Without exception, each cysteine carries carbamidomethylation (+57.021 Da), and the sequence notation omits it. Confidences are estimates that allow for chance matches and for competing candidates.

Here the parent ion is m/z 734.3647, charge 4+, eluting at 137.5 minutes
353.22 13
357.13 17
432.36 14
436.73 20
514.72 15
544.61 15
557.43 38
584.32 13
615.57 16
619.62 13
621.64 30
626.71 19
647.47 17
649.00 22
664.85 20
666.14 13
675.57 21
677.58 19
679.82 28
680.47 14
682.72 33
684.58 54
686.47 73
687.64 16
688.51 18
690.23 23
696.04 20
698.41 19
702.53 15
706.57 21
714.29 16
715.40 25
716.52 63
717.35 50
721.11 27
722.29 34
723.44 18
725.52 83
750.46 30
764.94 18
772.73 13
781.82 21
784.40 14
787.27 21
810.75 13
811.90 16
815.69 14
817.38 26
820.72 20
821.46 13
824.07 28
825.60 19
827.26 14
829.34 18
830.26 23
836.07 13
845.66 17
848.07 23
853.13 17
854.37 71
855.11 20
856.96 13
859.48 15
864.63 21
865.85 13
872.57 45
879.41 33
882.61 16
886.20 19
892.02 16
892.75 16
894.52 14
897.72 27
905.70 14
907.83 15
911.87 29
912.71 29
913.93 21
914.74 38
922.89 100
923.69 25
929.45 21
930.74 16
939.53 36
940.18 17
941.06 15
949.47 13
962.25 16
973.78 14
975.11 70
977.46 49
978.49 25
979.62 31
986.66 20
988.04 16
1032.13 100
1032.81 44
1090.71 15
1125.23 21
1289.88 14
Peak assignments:
357.13,y(3) +LPK
557.43,y(5) +TV
686.47,y(6) +E
872.57,y(7) +W
986.66,y(8) +N
772.73,y(13)++
879.41,y(15)++ +VD
922.89,y(16)++ +S
979.62,y(17)++ +I
584.32,b(5)
715.40,b(6) +M
977.46,b(8) +DF
1090.71,b(9) +I
939.53,b(16)++
975.11,b(17)++ +A
1032.13,b(18)++ +N
1125.23,b(19)++ +W
1289.88,b(22)++ +ETV
830.26,y(14)++ or b(7)
687.64,y(6) M+1
978.49,b(8) M+1
Ranked matches:
  SIFHVMDFISVDKENDANWETVLPK (confidence 99%)
Precursor mass error: +0.9 ppm | Cleavages seen: 12 of 24 | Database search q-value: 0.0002 | Organism: Staphylococcus aureus | Measured neutral mass: 2933.430 Da

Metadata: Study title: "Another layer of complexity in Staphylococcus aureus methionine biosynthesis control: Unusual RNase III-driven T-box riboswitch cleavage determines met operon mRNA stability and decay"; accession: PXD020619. The sample was obtained from Staphylococcus aureus subsp. aureus str. Newman. Proteolysis: trypsin. Fragmentation method: CID. The fragment scans are low resolution (about ±0.5 m/z).